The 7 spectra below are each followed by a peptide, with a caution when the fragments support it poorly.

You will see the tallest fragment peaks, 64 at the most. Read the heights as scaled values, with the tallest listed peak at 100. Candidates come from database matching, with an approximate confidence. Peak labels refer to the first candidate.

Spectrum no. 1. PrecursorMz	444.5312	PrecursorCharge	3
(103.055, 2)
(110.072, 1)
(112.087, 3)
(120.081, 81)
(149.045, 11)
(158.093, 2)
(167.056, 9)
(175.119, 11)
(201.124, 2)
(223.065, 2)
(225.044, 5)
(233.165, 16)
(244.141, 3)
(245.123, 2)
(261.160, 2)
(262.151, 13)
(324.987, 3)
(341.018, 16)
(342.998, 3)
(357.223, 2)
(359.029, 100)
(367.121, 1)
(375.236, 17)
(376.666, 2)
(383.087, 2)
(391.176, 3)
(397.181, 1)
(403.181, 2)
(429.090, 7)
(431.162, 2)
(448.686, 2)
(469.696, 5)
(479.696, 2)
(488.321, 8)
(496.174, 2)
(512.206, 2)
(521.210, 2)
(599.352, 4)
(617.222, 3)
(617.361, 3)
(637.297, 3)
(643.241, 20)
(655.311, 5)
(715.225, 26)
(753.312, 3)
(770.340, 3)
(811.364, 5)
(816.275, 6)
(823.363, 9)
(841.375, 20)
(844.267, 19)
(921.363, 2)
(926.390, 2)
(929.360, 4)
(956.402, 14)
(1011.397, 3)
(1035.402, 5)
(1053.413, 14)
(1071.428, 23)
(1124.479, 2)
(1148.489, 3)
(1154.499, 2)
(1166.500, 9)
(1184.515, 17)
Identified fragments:
- 112.087: immonium R-NH3
- 120.081: immonium F
- 158.093: y1-NH3
- 175.119: y1
- 201.124: LS internal
- 233.165: a2
- 244.141: y2-H2O
- 245.123: y2-NH3
- 261.160: b2
- 262.151: y2
- 357.223: y3-H2O
- 375.236: y3
- 376.666: y6-H2O++
- 469.696: y8-H2O++
- 488.321: y4
- 599.352: y5-H2O
- 617.361: y5
- 715.225: b6
- 753.312: y6-NH3
- 770.340: y6
- 816.275: a7
- 823.363: y7-H2O
- 841.375: y7
- 844.267: b7
- 956.402: y8
- 1053.413: y9-H2O
- 1071.428: y9
- 1166.500: y10-H2O
- 1184.515: y10
Ranking:
- FLDDADELLSR, carrying a calcium ion in place of two protons (+37.947 Da) at an undetermined site	0.90
Source protein: Biotin carboxylase (SMACR_09567, A0A8S8ZG96) | Protein's organism: Sordaria macrospora

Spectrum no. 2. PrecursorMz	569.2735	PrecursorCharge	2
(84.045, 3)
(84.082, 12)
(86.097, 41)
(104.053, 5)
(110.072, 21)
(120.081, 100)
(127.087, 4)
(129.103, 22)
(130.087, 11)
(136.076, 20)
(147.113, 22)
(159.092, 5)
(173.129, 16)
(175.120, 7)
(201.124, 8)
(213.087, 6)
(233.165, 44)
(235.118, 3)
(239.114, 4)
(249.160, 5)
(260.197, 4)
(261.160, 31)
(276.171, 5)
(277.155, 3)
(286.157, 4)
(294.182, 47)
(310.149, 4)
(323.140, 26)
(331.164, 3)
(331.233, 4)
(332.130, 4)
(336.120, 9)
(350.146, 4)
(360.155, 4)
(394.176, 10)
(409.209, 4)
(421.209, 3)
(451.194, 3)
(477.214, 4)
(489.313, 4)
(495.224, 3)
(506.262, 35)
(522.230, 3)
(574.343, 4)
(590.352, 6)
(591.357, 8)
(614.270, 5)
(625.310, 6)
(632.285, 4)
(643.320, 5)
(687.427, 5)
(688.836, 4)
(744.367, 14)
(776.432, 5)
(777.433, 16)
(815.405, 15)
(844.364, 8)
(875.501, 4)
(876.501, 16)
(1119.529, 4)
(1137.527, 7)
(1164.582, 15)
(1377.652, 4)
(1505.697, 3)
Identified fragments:
- 84.082: immonium K-NH3
- 110.072: immonium H
- 120.081: immonium F
- 129.103: y1-H2O
- 130.087: y1-NH3
- 147.113: y1
- 213.087: PD internal
- 235.118: HP internal
- 239.114: TH internal
- 276.171: y2-H2O
- 277.155: y2-NH3
- 294.182: y2
- 310.149: ATH internal
- 323.140: b2
- 350.146: HPD internal
- 360.155: PDF internal
- 394.176: b3
- 409.209: y3
- 451.194: THPD internal
- 477.214: b4-H2O
- 495.224: b4
- 506.262: y4
- 614.270: b5-H2O
- 625.310: y5-H2O
- 632.285: b5
- 643.320: y5
- 744.367: y6
- 815.405: y7
- 844.364: b7
Ranking:
- [Formyl]-FFATHPDFK	0.85
Chemical formula: C56H72N12O14 | Calculated monoisotopic mass: 1136.5291 Da | Cleavages seen: 7 of 8 | Source protein: Phosphoglucomutase (SMACR_04221, A0A8S8ZTC5) | Protein's organism: Sordaria macrospora

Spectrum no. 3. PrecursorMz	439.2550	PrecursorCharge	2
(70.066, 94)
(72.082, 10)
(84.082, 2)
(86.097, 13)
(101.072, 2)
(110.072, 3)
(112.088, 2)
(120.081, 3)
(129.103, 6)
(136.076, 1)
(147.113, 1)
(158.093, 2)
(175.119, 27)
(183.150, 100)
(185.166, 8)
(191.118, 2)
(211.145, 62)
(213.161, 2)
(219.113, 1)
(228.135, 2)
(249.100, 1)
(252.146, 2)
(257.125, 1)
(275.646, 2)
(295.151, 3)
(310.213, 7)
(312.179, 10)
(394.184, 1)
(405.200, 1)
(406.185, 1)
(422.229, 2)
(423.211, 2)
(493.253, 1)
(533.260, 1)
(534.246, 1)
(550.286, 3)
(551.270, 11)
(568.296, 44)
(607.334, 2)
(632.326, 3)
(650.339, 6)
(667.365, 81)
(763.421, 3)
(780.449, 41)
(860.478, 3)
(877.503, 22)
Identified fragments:
- 70.066: immonium P
- 72.082: immonium V
- 86.097: immonium L/I
- 101.072: immonium Q
- 110.072: immonium H
- 112.088: immonium R-NH3
- 158.093: y1-NH3
- 175.119: y1
- 183.150: a2
- 185.166: LV-CO internal
- 211.145: b2
- 213.161: LV internal
- 228.135: VQ internal
- 257.125: QQ internal
- 295.151: y2-NH3
- 310.213: b3
- 312.179: y2
- 394.184: QQH internal
- 422.229: y3-H2O
- 423.211: y3-NH3
- 493.253: VQQH internal
- 550.286: y4-H2O
- 551.270: y4-NH3
- 568.296: y4
- 650.339: y5-NH3
- 667.365: y5
- 763.421: y6-NH3
- 780.449: y6
- 877.503: precursor
Ranking:
- PLVQQHR	0.99
Chemical formula: C38H64N14O10 | Calculated monoisotopic mass: 876.4930 Da | Cleavages seen: 5 of 6 | Source protein: Biotin carboxylase (SMACR_09567, A0A8S8ZG96) | Protein's organism: Sordaria macrospora

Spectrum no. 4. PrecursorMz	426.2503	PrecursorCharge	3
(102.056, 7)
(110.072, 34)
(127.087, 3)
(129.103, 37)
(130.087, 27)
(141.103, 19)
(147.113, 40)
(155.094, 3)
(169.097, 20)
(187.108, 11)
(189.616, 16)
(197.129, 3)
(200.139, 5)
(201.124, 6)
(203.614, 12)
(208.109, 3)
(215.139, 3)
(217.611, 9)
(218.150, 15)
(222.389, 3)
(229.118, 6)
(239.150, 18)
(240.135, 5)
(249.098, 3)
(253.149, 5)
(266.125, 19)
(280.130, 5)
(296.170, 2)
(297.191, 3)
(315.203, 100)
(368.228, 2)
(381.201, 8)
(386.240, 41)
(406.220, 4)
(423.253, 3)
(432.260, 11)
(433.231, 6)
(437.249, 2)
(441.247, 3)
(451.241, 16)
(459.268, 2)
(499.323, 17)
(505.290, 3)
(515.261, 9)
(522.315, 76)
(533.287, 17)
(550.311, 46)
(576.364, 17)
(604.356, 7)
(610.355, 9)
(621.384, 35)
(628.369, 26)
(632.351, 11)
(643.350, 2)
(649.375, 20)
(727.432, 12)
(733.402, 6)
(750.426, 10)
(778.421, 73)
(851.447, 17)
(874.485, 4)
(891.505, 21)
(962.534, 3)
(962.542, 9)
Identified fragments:
- 102.056: immonium E
- 110.072: immonium H
- 129.103: y1-H2O
- 130.087: y1-NH3
- 141.103: AP-CO internal
- 147.113: y1
- 169.097: AP internal
- 200.139: y2-H2O
- 201.124: y2-NH3
- 217.611: b3-NH3++
- 218.150: y2
- 229.118: VE internal
- 240.135: APA internal
- 249.098: b2-NH3
- 266.125: b2
- 297.191: y3-H2O
- 315.203: y3
- 368.228: y4-H2O
- 381.201: b6-NH3++
- 386.240: y4
- 433.231: b3-H2O
- 437.249: b7-H2O++
- 451.241: b3
- 499.323: y5
- 522.315: a4
- 533.287: b4-NH3
- 550.311: b4
- 610.355: y6-H2O
- 621.384: a5
- 628.369: y6
- 632.351: b5-NH3
- 649.375: b5
- 727.432: y7
- 750.426: a6
- 778.421: b6
- 874.485: b7-NH3
- 891.505: b7
- 962.542: b8
Ranking:
- HQK[Carbamidomethyl]VVEIAPAK	0.90
Chemical formula: C57H97N17O16 | Calculated monoisotopic mass: 1275.7299 Da | Cleavages seen: 9 of 10 | Source protein: Pyruvate carboxylase (SMACR_05967, A0A8S8ZUM7) | Protein's organism: Sordaria macrospora

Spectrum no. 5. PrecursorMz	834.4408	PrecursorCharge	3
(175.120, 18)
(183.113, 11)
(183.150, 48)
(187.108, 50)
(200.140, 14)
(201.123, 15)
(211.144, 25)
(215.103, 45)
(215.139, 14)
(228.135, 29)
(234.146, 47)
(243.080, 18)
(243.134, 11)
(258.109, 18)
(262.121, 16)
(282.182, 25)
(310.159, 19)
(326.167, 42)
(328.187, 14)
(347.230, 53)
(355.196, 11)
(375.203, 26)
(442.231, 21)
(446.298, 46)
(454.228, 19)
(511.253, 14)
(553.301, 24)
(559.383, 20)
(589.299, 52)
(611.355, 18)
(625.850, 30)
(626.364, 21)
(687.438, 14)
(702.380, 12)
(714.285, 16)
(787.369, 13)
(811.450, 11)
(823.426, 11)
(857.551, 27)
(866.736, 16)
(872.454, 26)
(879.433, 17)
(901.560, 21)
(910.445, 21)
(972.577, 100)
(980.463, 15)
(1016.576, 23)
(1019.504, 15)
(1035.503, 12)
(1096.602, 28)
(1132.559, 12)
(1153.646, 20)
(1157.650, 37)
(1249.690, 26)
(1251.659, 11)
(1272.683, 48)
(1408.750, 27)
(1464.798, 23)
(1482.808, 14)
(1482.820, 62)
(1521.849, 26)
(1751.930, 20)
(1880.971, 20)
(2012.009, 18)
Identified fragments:
- 183.113: LS-H2O internal
- 183.150: PI-CO internal
- 187.108: a2
- 200.140: IN-CO internal
- 201.123: LS internal
- 211.144: PI internal
- 215.103: b2
- 215.139: y4-NH3++
- 228.135: IN internal
- 234.146: y2
- 262.121: NF internal
- 328.187: b3
- 347.230: y3
- 375.203: INF internal
- 442.231: b4
- 446.298: y4
- 511.253: PIDGQ internal
- 559.383: y5
- 589.299: b5
- 687.438: y6
- 702.380: b6
- 857.551: y8
- 972.577: y9
- 1019.504: b9
- 1157.650: y11
- 1272.683: y12
- 1464.798: y14-H2O
- 1482.820: y14
Ranking:
- DVINFLSETPIDGQN[Deamidated]GLQIVLSK	0.98
Chemical formula: C111H181N27O38 | Calculated monoisotopic mass: 2500.3061 Da | Cleavages seen: 15 of 22 | Source protein: Importin N-terminal domain-containing protein (SMACR_04697, A0A8S8ZN91) | Protein's organism: Sordaria macrospora

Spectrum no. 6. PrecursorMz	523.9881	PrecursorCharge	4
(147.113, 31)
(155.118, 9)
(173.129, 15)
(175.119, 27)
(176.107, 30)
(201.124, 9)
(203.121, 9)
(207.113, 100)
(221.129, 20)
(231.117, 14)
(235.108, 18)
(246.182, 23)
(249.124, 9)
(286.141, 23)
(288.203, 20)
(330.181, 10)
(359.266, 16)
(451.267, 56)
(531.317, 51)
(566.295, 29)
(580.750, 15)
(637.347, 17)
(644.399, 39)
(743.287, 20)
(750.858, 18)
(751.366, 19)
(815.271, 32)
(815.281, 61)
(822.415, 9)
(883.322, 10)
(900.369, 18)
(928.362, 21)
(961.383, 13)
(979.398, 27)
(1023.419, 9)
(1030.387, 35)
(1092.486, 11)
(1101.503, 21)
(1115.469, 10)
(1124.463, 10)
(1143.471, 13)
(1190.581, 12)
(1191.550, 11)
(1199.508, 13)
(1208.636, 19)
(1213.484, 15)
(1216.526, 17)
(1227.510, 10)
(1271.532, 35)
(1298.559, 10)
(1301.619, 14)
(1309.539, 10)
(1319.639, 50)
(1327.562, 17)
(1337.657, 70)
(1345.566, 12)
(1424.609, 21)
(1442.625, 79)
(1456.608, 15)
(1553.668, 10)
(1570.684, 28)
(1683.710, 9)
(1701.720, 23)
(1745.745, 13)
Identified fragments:
- 175.119: y1
- 221.129: a2
- 249.124: b2
- 288.203: y2
- 330.181: b3-H2O
- 451.267: y3
- 566.295: y4
- 822.415: y7
- 1030.387: b9
- 1143.471: b10
- 1199.508: y10-NH3
- 1216.526: y10
- 1271.532: b11
- 1327.562: y11-H2O
- 1345.566: y11
- 1424.609: y12-H2O
- 1442.625: y12
- 1456.608: b13
- 1745.745: y15
Ranking:
- FTVMATPEDLQANADYIR, carrying a calcium ion in place of two protons (+37.947 Da) at an undetermined site	0.90
Source protein: Biotin carboxylase (SMACR_09567, A0A8S8ZG96) | Protein's organism: Sordaria macrospora

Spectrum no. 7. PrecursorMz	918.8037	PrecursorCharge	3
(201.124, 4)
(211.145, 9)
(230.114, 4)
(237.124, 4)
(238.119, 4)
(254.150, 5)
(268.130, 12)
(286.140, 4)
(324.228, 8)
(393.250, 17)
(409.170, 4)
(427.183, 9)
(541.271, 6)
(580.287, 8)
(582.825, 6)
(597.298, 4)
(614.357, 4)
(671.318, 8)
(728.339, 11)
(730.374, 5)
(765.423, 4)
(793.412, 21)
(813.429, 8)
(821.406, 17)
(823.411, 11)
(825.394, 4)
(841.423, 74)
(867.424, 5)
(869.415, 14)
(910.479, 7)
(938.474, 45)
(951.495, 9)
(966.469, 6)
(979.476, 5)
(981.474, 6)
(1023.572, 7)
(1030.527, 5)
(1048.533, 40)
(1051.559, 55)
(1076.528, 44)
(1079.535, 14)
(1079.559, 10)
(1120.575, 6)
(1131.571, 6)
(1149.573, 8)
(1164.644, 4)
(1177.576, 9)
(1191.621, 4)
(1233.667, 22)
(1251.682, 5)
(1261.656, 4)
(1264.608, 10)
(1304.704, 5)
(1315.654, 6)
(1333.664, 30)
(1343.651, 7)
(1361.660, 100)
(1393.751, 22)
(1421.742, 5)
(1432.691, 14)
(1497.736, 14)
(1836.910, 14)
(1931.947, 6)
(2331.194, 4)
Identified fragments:
- 201.124: LS internal
- 211.145: LP internal
- 230.114: SAA internal
- 324.228: LPI internal
- 582.825: b11++
- 671.318: b6
- 728.339: b7
- 793.412: y7
- 813.429: a8
- 823.411: b8-H2O
- 841.423: b8
- 910.479: a9
- 938.474: b9
- 1030.527: y10-H2O
- 1048.533: y10
- 1051.559: b10
- 1079.559: b22++
- 1131.571: y11-H2O
- 1149.573: y11
- 1164.644: b11
- 1233.667: b12-H2O
- 1251.682: b12
- 1264.608: y12
- 1304.704: b13-H2O
- 1343.651: y13-H2O
- 1361.660: y13
- 1393.751: b14
- 1432.691: y14
Ranking:
- LGHSEFGLPILSAAPS[Formyl]TPGTPVESSFK	0.70
- LGHSEFGLPILSAAPST[Formyl]PGTPVESSFK	0.10
- LGHSEFGLPILSAAPSTPGT[Formyl]PVESSFK	0.05
Too few site-determining ions to place the modification firmly.
Source protein: Biotin carboxylase (SMACR_09567, A0A8S8ZG96) | Protein's organism: Sordaria macrospora

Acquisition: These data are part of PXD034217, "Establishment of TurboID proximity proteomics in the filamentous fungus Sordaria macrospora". Species of origin: Sordaria macrospora. Proteins were subjected to digestion with trypsin. These spectra were measured on Q Exactive HF. Fragment peaks have been charge-reduced to 1+ wherever their charge could be determined.